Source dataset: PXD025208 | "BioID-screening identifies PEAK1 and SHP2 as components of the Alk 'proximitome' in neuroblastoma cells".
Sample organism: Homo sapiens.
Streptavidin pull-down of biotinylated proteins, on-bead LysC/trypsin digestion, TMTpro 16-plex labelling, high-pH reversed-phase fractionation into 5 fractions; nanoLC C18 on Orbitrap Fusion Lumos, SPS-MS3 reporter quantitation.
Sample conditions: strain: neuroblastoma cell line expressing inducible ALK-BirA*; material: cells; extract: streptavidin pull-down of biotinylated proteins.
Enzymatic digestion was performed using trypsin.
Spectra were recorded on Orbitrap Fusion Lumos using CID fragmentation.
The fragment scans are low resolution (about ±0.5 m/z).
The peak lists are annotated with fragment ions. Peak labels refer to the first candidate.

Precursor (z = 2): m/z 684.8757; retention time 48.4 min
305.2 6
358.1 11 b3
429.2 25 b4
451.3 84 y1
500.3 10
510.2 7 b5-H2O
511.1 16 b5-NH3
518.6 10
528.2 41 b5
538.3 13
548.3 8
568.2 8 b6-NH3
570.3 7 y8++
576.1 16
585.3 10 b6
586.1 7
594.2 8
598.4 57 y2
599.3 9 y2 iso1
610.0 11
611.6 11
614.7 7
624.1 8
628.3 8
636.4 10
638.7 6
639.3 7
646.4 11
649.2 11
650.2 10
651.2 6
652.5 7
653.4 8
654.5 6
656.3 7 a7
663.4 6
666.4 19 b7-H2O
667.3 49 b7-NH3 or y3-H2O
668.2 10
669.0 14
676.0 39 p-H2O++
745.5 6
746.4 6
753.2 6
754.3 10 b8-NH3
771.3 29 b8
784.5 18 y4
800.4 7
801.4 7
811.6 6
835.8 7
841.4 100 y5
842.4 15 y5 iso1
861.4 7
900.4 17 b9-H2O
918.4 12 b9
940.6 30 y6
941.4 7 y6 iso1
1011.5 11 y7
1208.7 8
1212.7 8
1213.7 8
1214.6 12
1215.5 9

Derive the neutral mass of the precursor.
Mass (neutral) 1367.737 Da, computed as (m/z − 1.00728) × 2.

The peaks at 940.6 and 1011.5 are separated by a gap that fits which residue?
Delta = 70.9; match: alanine (A) (residue mass 71.0).

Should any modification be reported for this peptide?
Yes. Mods: a TMTpro tag on K10.

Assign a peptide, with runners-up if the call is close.
NDQAVGVSFK(tmtpro) (prob. 0.99)